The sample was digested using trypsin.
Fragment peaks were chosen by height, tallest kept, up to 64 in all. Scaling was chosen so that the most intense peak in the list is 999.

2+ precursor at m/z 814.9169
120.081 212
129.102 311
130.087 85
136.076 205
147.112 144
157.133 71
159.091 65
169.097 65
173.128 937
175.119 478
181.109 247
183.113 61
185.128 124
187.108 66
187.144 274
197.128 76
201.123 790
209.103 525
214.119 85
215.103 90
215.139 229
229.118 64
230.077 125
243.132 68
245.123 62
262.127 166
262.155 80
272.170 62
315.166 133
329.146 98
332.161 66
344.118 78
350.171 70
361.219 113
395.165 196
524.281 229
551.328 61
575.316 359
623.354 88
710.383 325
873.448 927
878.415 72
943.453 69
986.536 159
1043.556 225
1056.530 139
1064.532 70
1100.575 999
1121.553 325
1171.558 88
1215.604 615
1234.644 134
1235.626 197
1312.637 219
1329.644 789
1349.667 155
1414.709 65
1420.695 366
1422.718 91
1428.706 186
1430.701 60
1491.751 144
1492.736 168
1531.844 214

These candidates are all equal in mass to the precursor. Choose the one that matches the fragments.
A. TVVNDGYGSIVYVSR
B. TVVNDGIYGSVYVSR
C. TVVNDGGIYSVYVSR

Option: C; peptide: TVVNDGGIYSVYVSR. b and y ion matches: 11 for A, 12 for B and 14 for C.

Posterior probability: 99%
Assigned peaks: 136.076: immonium Y | 169.097: SV-H2O internal | 173.128: a2 | 175.119: y1 | 183.113: b2-H2O | 187.108: SV internal | 201.123: b2 | 214.119: VN internal | 230.077: ND internal | 245.123: y2-NH3 | 262.155: y2 | 329.146: VND internal | 332.161: YSV-H2O internal | 344.118: NDGG internal | 350.171: YSV internal | 361.219: y3 | 524.281: y4 | 623.354: y5 | 710.383: y6 | 873.448: y7 | 986.536: y8 | 1043.556: y9 | 1100.575: y10 | 1215.604: y11 | 1312.637: y12-NH3 | 1329.644: y12 | 1349.667: b13-H2O | 1428.706: y13